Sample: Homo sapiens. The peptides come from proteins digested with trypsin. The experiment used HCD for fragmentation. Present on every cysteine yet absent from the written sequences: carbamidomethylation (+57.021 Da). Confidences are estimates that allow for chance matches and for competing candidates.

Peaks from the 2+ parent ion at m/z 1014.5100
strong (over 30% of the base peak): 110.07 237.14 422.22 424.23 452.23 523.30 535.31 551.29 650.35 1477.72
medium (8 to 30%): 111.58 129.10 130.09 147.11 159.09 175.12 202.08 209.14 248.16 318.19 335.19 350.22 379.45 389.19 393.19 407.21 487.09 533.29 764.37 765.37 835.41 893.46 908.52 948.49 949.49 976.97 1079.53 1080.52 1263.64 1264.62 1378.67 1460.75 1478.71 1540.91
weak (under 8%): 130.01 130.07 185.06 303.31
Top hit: SNIHVVNEWIAN(deam)DISSTK - 75%; SNIHVVN(deam)EWIANDISSTK - 20%
Source protein: Nicotinamide/nicotinic acid mononucleotide adenylyltransferase 1 (NMNAT1, Q9HAN9)
Protein positions: 208-225
Neutral mass: 2027.005 Da
Peak labels, taking the likeliest candidate:
110.07: imm H
129.10: y1-H2O
130.09: y1-NH3
147.11: y1
159.09: imm W
185.06: b2-NH3
202.08: b2
209.14: int HV-CO
237.14: int HV
248.16: y2
335.19: y3
350.22: int IHV
422.22: y4
424.23: a4
452.23: b4
523.30: a5
533.29: b5-H2O
535.31: y5
551.29: b5
650.35: b6
765.37: y7
893.46: b8
949.49: y9
1079.53: b9
1263.64: b11
1264.62: y11
1378.67: b12
1477.72: y13